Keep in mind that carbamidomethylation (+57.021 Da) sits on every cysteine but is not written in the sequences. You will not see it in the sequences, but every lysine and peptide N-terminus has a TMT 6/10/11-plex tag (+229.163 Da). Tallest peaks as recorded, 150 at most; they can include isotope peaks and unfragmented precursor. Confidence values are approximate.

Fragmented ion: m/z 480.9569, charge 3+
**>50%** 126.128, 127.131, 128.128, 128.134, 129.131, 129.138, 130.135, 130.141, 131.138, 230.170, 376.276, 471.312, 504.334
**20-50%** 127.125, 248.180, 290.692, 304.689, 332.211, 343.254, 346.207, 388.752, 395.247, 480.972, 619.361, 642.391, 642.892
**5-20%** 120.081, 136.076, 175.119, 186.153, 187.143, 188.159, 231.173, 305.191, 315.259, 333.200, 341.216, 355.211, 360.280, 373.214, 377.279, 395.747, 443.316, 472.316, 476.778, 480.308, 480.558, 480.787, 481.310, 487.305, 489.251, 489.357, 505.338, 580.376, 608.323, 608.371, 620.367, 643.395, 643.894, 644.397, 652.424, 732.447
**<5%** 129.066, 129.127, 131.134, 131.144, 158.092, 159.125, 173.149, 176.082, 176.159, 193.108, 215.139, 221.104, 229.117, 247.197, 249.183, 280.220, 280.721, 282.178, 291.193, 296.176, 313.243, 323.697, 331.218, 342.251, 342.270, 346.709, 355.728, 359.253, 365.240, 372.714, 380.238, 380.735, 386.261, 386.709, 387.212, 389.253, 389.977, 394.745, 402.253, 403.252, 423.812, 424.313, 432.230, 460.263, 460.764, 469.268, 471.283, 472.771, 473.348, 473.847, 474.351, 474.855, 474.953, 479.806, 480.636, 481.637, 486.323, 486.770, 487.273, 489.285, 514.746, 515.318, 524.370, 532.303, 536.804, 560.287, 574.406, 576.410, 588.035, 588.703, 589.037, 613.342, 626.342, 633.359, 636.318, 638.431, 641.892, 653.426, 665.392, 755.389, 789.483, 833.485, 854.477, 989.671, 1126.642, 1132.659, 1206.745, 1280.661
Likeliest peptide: LQHTLDQK, near certain
Elemental formula: C58[13C]8H111N15[15N]2O18
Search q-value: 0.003
Fragment assignments: 126.128 is tag reporter, 127.125 is tag reporter, 127.131 is tag reporter, 128.128 is tag reporter, 128.134 is tag reporter, 129.127 is tag reporter, 129.131 is tag reporter, 129.138 is tag reporter, 130.135 is tag reporter, 130.141 is tag reporter, 131.134 is tag reporter, 131.138 is tag reporter, 131.144 is tag reporter, 187.143 is int. TL-28, 215.139 is int. TL, 229.117 is int. LD, 230.170 is intact tag, 231.173 is intact tag+i, 296.176 is b3-17^2, 304.689 is b3^2, 305.191 is b3^2+i, 315.259 is a1, 343.254 is b1, 346.207 is b4-18^2, 346.709 is b4-18^2+i, 355.211 is b4^2, 359.253 is y1-17, 376.276 is y1, 377.279 is y1+i, 443.316 is a2, 460.263 is b6-18^2, 460.764 is b6-18^2+i, 469.268 is b6^2, 471.312 is b2, 472.316 is b2+i, 474.953 is parent-18^3, 476.778 is y6-18^2, 486.323 is y2-18, 487.305 is y2-17, 504.334 is y2, 505.338 is y2+i, 580.376 is a3, 608.371 is b3, 619.361 is y3, 620.367 is y3+i, 732.447 is y4, 833.485 is y5

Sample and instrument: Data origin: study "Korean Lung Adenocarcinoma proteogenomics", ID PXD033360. The sample comes from Homo sapiens. Conditions of this sample: material: lung tissue; clinical group: never-smoker lung adenocarcinoma without EGFR or ALK alteration; extract: tryptic peptides, high-pH reversed-phase fraction, global proteome; fraction: 4. Digestion of the proteins employed trypsin. Mass spectrometer Q Exactive, fragmentation HCD.